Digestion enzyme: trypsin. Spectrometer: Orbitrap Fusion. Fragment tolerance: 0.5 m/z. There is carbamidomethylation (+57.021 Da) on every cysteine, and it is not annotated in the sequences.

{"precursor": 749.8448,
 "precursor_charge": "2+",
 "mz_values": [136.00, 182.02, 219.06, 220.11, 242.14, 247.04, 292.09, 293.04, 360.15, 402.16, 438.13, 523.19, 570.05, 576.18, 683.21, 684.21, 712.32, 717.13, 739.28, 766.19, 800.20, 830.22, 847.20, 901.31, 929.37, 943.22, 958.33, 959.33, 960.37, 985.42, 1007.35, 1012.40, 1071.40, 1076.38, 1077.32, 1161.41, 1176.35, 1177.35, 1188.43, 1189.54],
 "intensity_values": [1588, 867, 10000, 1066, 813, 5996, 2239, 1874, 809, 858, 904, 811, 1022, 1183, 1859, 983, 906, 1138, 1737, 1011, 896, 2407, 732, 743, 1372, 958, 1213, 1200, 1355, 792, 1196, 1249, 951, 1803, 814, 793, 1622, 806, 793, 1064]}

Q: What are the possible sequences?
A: FVLSAGHGCM[Oxidation]LQY (99%)

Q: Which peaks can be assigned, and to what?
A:
| m/z | ion |
|---|---|
| 136.00 | imm(Y) |
| 182.02 | y1 |
| 219.06 | a2 |
| 247.04 | b2 |
| 292.09 | y2-H2O |
| 360.15 | b3 |
| 570.05 | y4 or y10++ |
| 712.32 | b7 |
| 901.31 | a9 |
| 929.37 | b9 |
| 1076.38 | b10 |
| 1077.32 | b10 isotope |
| 1161.41 | a11 |
| 1189.54 | b11 |

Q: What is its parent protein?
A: Transketolase (Tery_0450, Q119B5), residues 65 to 77.

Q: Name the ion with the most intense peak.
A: m/z 219.06: a2, the first 2 residues (FV), charge 1+, minus CO.

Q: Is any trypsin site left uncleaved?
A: Missed sites: 0.

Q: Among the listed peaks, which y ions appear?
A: y1.